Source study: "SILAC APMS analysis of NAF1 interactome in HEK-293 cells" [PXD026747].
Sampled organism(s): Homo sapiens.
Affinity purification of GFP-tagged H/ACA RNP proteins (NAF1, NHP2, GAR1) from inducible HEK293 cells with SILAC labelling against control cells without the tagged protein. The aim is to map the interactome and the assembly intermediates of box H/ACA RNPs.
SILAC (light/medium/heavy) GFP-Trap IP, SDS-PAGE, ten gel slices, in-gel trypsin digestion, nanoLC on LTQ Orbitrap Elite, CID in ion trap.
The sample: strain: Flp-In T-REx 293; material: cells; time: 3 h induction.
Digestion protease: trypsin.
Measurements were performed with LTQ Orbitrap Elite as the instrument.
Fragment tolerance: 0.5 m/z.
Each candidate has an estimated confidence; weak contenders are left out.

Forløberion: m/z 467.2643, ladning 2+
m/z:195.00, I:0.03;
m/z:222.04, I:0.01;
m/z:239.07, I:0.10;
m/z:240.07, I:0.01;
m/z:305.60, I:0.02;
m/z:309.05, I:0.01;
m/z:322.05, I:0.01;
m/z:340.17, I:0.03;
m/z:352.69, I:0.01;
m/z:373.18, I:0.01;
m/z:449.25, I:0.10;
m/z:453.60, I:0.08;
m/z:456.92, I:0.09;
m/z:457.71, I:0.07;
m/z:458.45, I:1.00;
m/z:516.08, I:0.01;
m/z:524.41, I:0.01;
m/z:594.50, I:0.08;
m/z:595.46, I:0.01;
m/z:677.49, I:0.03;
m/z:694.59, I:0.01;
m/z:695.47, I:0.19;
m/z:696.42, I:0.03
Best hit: THTTALAGR[Label:13C(6)]
How sure: 99%
Mods: a heavy SILAC label on R9
Formula: C32[13C]6H66N14O13
Precursor error: +0.6 ppm
Matched intensity: 75%
Backbone bonds with an ion: 3 of 8
Measured neutral mass: 932.514 Da
Residues the ladder does not order: T1-H2, T4-A7, G8-R9
Matched peaks:
m/z:195.00, I:0.03, ann:n/a;
m/z:222.04, I:0.01, ann:n/a;
m/z:239.07, I:0.10, ann:b2;
m/z:240.07, I:0.01, ann:n/a;
m/z:305.60, I:0.02, ann:n/a;
m/z:309.05, I:0.01, ann:n/a;
m/z:322.05, I:0.01, ann:n/a;
m/z:340.17, I:0.03, ann:b3;
m/z:352.69, I:0.01, ann:n/a;
m/z:373.18, I:0.01, ann:n/a;
m/z:449.25, I:0.10, ann:n/a;
m/z:453.60, I:0.08, ann:n/a;
m/z:456.92, I:0.09, ann:n/a;
m/z:457.71, I:0.07, ann:n/a;
m/z:458.45, I:1.00, ann:parent-H2O 2+;
m/z:516.08, I:0.01, ann:n/a;
m/z:524.41, I:0.01, ann:n/a;
m/z:594.50, I:0.08, ann:y6;
m/z:595.46, I:0.01, ann:y6 M+1;
m/z:677.49, I:0.03, ann:y7-H2O;
m/z:694.59, I:0.01, ann:n/a;
m/z:695.47, I:0.19, ann:y7;
m/z:696.42, I:0.03, ann:b7